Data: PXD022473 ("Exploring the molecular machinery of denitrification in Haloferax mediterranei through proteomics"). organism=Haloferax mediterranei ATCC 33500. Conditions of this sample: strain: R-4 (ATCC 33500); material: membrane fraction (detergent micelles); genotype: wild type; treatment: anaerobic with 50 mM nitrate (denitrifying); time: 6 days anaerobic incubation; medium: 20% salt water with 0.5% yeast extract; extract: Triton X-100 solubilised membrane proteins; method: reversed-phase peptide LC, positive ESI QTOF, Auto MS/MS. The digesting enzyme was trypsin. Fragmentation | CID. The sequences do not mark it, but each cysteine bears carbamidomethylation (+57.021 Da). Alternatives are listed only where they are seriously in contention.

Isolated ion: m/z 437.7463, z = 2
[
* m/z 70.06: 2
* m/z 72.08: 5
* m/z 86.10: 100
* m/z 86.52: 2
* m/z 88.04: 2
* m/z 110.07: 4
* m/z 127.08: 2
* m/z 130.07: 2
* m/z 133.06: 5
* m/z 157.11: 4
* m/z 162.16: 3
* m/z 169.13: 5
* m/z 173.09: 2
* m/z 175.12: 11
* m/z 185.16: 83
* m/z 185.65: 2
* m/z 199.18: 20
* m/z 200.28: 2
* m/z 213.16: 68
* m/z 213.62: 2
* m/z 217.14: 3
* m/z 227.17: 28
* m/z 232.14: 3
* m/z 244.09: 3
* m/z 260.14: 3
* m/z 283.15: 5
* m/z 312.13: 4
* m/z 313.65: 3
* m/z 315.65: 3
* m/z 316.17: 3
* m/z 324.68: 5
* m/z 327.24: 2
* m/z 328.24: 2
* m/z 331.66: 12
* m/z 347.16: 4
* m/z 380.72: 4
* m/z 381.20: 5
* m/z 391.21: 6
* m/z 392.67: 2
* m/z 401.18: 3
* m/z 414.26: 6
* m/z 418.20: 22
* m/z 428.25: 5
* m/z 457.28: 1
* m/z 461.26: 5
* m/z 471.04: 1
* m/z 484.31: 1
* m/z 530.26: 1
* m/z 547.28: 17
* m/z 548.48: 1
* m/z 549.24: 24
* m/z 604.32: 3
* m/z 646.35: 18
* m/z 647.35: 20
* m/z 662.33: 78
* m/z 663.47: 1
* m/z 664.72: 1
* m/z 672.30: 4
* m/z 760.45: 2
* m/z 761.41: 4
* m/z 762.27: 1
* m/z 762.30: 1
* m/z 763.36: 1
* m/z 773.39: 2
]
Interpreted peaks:
imm. L/I: 86.10
a2: 185.16
y6: 662.33
b2: 213.16
y5: 549.24
y4: 418.20
y6^2: 331.66
y1: 175.12
imm. V: 72.08
y7^2: 381.20
y7: 761.41
y1-H2O: 157.11
y3: 347.16
y4-NH3: 401.18
int(ADG): 244.09
y2: 232.14
int(LMA): 316.17
imm. D: 88.04
b4: 457.28
Best hit: IVLMADGR, probability 0.99
Calculated mass: 873.4742 Da; Intensity explained: 67%; Backbone bonds with an ion: 7 of 7; Measured neutral mass: 873.478 Da; Order not shown by the fragments: none